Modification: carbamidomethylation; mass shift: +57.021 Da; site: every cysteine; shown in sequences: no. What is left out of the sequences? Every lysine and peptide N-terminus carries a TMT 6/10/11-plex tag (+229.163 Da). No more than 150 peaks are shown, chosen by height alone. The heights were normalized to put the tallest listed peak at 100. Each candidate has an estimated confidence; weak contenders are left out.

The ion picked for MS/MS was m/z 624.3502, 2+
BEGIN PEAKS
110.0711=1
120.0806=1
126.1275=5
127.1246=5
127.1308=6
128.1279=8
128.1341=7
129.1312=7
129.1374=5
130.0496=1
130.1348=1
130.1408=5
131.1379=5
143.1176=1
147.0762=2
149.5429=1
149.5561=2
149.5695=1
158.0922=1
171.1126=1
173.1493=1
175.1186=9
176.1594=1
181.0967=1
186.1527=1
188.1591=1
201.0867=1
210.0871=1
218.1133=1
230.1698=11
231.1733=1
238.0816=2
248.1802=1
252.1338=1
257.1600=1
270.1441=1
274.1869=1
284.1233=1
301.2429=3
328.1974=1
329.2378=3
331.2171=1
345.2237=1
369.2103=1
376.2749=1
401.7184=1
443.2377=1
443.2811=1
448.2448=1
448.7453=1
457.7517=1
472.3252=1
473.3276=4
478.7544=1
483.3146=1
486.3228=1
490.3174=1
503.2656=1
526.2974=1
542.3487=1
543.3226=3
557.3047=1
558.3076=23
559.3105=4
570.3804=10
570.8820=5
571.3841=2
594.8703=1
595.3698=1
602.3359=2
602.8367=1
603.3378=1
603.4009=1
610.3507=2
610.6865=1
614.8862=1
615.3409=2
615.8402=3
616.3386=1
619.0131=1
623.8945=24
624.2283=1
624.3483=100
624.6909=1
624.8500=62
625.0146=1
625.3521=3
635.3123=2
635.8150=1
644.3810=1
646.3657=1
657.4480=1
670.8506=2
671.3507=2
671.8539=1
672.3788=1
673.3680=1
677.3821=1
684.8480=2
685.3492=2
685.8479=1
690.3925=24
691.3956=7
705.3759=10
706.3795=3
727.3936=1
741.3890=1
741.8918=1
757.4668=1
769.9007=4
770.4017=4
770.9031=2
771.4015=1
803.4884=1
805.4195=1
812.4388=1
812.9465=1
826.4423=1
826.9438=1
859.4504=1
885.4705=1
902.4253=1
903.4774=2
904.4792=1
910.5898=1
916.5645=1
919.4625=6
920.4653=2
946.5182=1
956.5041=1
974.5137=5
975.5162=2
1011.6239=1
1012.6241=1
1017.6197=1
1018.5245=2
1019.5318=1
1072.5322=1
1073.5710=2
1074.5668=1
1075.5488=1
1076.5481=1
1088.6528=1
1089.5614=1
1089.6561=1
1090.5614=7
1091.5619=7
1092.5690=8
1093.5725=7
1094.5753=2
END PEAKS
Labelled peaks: 175.1186 = y1 +R | 274.1869 = y2 +V | 345.2237 = y3 +A | 543.3226 = y5 +PT | 690.3925 = y6 +F | 805.4195 = y7 +D | 919.4625 = y8 +N | 329.2378 = b1 +V | 443.2811 = b2 +N | 558.3076 = b3 +D | 705.3759 = b4 +F | 903.4774 = b6 +PT | 974.5137 = b7 +A | 158.0922 = y1-NH3 | 257.1600 = y2-NH3 | 328.1974 = y3-NH3 | 526.2974 = y5-NH3 | 672.3788 = y6-H2O | 673.3680 = y6-NH3 | 885.4705 = b6-H2O | 956.5041 = b7-H2O | 301.2429 = a1 | 677.3821 = a4 | 946.5182 = a7 | 615.3409 = parent-H2O²⁺ | 615.8402 = parent-NH3²⁺ | 624.3483 = parent²⁺ | 143.1176 = internal-AV-CO | 171.1126 = internal-AV | 252.1338 = internal-PTA-H2O | 270.1441 = internal-PTA | 369.2103 = internal-PTAV | 120.0806 = imm F | 230.1698 = cleaved tag | 126.1275 = reporter ion | 127.1246 = reporter ion | 127.1308 = reporter ion | 128.1279 = reporter ion | 128.1341 = reporter ion | 129.1312 = reporter ion | 129.1374 = reporter ion | 130.1348 = reporter ion | 130.1408 = reporter ion | 131.1379 = reporter ion | 231.1733 = cleaved tag+i | 559.3105 = b3+i | 616.3386 = parent-NH3²⁺+i | 624.8500 = parent²⁺+i | 625.3521 = parent²⁺+2i | 691.3956 = y6+i | 706.3795 = b4+i | 904.4792 = b6+i | 920.4653 = y8+i | 975.5162 = b7+i
Possible identities:
  VNDFPTAVR	99%
Modifications: only the fixed ones
Calculated mass: 1246.6873 Da
Error: -1.1 ppm
Share of listed intensity explained: 68%
Protein match: Cytochrome c oxidase subunit 6, mitochondrial (CTHT_0028390, G0S7J7)
Species: Chaetomium thermophilum
Observed mass: 1246.686 Da

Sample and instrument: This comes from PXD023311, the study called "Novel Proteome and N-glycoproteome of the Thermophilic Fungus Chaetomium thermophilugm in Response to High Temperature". Sample species: Thermochaetoides thermophila. Recorded for this sample: strain: CGMCC 3.17990; material: mycelium; medium: CCM medium; time: 3 days growth; temperature: 30, 50 and 55 °C mixed in one TMT set; fraction: 6. The sample was digested using trypsin. Instrument: Q Exactive Plus; fragmentation: HCD.